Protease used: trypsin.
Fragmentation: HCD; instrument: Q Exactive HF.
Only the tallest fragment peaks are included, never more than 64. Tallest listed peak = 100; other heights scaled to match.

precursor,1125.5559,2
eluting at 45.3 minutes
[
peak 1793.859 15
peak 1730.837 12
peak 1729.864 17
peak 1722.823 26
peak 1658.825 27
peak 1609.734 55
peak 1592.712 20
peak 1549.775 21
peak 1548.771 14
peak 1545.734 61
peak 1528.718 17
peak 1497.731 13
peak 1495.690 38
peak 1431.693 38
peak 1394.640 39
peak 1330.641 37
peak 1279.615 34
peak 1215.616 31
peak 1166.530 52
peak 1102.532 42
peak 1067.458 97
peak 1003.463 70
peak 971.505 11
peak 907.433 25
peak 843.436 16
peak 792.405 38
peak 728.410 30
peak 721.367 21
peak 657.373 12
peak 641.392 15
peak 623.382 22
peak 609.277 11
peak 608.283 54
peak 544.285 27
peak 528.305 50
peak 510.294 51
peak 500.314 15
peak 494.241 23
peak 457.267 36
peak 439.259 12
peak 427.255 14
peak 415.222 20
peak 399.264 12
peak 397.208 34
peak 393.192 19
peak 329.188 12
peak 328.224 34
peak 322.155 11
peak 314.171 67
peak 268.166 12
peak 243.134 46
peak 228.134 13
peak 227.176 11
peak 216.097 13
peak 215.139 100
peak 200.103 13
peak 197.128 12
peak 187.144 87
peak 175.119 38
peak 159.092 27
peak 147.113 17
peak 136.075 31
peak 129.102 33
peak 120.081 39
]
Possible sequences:
  TILEALNTDLVC[+57.0215]DAINTAM[+15.9949]R (high, 99%)
Molecular formula: C93H160N26O34S2
Calculated monoisotopic mass: 2249.1032 Da
Share of listed intensity explained: 82%
Precursor neutral mass: 2249.097 Da
Order taken from the database: T1-I2
Interpreted peaks: y1 = 175.119, a2 = 187.144, b2-H2O = 197.128, b2 = 215.139, NT internal = 216.097, IL internal = 227.176, LN internal = 228.134, LE internal = 243.134, LEA internal = 314.171, y2 = 322.155, b3 = 328.224, y3 = 393.192, ILEA internal = 427.255, b4-H2O = 439.259, b4 = 457.267, y4 = 494.241, b5-H2O = 510.294, b5 = 528.305, y5-CH4SO = 544.285, y5 = 608.283, b6-H2O = 623.382, b6 = 641.392, y6-CH4SO = 657.373, y6 = 721.367, y7-CH4SO = 728.410, y7 = 792.405, y8-CH4SO = 843.436, y8 = 907.433, b9 = 971.505, y9-CH4SO = 1003.463, y9 = 1067.458, y10-CH4SO = 1102.532, y10 = 1166.530, y11-CH4SO = 1215.616, y11 = 1279.615, y12-CH4SO = 1330.641, y12 = 1394.640, y13-CH4SO = 1431.693, y13 = 1495.690, y14-CH4SO = 1545.734, y14-NH3 = 1592.712, y14 = 1609.734, y15-CH4SO = 1658.825, y15 = 1722.823, y16-CH4SO = 1729.864, y16 = 1793.859